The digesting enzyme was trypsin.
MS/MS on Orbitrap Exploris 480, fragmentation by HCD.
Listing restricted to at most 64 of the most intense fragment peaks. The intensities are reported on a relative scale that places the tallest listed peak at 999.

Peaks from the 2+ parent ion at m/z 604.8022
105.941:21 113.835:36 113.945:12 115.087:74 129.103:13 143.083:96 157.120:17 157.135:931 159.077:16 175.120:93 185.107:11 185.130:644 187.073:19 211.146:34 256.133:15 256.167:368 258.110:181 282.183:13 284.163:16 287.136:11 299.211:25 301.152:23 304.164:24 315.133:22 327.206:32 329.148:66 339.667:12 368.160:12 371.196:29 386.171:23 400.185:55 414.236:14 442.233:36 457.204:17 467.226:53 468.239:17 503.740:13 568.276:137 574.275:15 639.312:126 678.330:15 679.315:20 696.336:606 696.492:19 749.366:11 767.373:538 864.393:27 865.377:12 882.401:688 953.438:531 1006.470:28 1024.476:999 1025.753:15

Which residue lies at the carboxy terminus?
The residue is arginine (R).

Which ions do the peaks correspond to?
internal AA-CO at 115.087; internal AA at 143.083; a2 at 157.135; internal AD-CO at 159.077; y1 at 175.120; b2 at 185.130; internal AD at 187.073; b3 at 256.167; internal AAD at 258.110; y2-NH3 at 287.136; a4 at 299.211; internal AGAT at 301.152; y2 at 304.164; internal ADAG at 315.133; b4 at 327.206; internal AADA at 329.148; y6-H2O^2 at 339.667; internal IAAD at 371.196; a5 at 414.236; b5 at 442.233; y3 at 467.226; y10-H2O^2 at 503.740; y4 at 568.276; y5 at 639.312; y6-H2O at 678.330; y6-NH3 at 679.315; y6 at 696.336; y7-H2O at 749.366; y7 at 767.373; y8-H2O at 864.393; y8-NH3 at 865.377; y8 at 882.401; y9 at 953.438; y10-H2O at 1006.470; y10 at 1024.476

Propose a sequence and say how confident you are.
AIAADAGATYER - 0.99

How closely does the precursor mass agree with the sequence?
The m/z calculates to 604.7989, so the error is +5.4 ppm.

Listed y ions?
y1, y2, y3, y4, y5, y6, y7, y8, y9 and y10.

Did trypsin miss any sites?
None.

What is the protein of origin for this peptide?
3-isopropylmalate dehydratase large subunit (leuC, A0A4P6HQ03, Solidesulfovibrio carbinolicus), residues 248 to 259.